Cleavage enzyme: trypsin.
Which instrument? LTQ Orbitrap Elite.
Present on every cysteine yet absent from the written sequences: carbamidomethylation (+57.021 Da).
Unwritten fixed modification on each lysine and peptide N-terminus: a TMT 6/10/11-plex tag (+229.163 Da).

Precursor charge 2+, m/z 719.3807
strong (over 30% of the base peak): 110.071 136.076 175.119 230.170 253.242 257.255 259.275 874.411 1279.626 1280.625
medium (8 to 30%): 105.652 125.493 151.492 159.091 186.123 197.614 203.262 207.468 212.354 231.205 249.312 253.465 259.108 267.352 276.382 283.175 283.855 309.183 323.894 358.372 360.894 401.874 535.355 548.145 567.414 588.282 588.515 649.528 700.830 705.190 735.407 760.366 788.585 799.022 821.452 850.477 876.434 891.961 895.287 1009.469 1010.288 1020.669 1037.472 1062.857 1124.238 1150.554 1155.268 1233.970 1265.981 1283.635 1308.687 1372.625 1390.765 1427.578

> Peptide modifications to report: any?
No, there is none to report.

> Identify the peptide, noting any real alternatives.
NEDATNYILR
P(correct): 98%

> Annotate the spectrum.
136.08 -> Y immonium, 175.12 -> y1, 230.17 -> cleaved tag, 588.28 -> b3, 760.37 -> b5, 850.48 -> y7, 874.41 -> b6, 1037.47 -> b7, 1150.55 -> b8

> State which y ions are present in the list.
y1 and y7.